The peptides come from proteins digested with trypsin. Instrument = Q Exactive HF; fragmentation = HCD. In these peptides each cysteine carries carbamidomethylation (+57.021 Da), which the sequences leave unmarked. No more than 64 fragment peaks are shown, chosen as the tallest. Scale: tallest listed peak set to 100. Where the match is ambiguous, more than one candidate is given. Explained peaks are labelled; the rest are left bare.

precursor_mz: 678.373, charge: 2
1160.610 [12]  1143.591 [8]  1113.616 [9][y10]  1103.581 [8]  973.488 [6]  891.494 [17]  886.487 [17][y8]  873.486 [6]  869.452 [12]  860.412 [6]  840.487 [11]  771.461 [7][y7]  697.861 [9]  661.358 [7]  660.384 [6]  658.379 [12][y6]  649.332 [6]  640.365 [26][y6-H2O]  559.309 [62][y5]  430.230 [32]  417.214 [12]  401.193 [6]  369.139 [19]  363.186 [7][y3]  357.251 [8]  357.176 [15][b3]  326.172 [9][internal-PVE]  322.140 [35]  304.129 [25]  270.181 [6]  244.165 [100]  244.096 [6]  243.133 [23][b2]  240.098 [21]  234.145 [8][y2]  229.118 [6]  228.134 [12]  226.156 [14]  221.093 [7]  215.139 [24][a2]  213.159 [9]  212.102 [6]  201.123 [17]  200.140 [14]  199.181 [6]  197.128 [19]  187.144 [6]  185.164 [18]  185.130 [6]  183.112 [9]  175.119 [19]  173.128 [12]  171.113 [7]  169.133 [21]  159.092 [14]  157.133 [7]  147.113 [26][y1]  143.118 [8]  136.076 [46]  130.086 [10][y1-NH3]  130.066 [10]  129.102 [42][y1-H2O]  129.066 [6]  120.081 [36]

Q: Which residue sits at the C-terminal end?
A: It is lysine (K).

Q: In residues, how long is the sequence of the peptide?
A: 12 residues long.

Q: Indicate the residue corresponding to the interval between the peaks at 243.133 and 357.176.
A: gap=114.043; residue=asparagine (N); residue mass=114.043

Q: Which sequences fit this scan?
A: IENLDLVPVESK
Chance of being right: 0.99

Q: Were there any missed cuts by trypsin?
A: None present.

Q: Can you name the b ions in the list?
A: b2 and b3.

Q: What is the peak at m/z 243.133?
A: m/z 243.133 is assigned as b2, that is, the first 2 residues (IE), charge 1+.

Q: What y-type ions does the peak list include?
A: y1, y2, y3, y5, y6, y7, y8 and y10.